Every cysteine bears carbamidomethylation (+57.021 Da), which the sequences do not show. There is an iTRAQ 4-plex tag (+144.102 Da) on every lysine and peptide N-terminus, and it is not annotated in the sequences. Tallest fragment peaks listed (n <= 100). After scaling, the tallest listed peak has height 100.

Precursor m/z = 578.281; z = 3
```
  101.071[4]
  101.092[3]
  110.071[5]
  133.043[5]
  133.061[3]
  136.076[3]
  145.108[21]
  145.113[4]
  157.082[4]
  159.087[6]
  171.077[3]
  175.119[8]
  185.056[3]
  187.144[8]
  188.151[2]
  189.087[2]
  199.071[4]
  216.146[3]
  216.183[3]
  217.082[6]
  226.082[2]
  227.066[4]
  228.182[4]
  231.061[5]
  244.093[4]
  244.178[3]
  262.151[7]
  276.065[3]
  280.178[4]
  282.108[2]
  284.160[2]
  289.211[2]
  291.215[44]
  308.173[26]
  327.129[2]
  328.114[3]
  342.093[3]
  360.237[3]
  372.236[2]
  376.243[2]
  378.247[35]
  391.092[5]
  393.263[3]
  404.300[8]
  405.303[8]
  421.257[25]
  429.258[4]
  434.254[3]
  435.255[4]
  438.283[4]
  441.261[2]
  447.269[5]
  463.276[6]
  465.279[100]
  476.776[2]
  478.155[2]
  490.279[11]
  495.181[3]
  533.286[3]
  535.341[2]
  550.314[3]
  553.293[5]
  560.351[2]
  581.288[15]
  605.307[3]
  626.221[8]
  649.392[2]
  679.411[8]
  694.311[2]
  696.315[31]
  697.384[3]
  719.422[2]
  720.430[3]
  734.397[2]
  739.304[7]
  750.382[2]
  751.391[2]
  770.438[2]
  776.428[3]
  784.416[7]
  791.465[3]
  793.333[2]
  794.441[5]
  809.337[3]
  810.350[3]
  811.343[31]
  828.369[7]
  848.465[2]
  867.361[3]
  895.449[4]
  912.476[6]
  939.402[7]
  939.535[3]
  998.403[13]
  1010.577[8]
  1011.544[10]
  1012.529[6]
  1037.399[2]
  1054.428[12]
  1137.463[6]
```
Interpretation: YICDN(+0.98)QDTISSK (98%)
Elemental formula: C67[13C]6H117N17[15N]2O27S
Matched intensity: 62%
Taxon: Bos taurus
Annotated peaks: 465.279 y3+; 291.215 y1+; 378.247 y2+; 811.343 b5+; 696.315 b4+; 308.173 b1+; 421.257 b2+; 145.108 tag ion; 581.288 b3+; 1054.428 b7+; 679.411 y5+; 939.402 b6+; 217.082 int(DT); 1137.463 b8-H2O+; 447.269 y3-H2O+; 553.293 a3+; 391.092 int(CDN(+0.98)); 794.441 y6+; 231.061 int(DN(+0.98)); 133.043 imm. C(cam); 244.093 int(N(+0.98)Q); 280.178 a1+; 101.071 imm. Q; 199.071 int(DT-H2O); 776.428 y6-H2O+; 276.065 int(CD); 360.237 y2-H2O+; 393.263 a2+; 136.076 imm. Y; 560.351 y4-H2O+; 793.333 b5-H2O+; 189.087 int(DT-CO); 1037.399 b7-NH3+

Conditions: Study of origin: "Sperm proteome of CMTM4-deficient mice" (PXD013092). This one is from Mus musculus. Experimental condition: material: sperm; itraq mix: Cmtm4 knockout and wild type. The protease used was trypsin. Spectra from Q Exactive.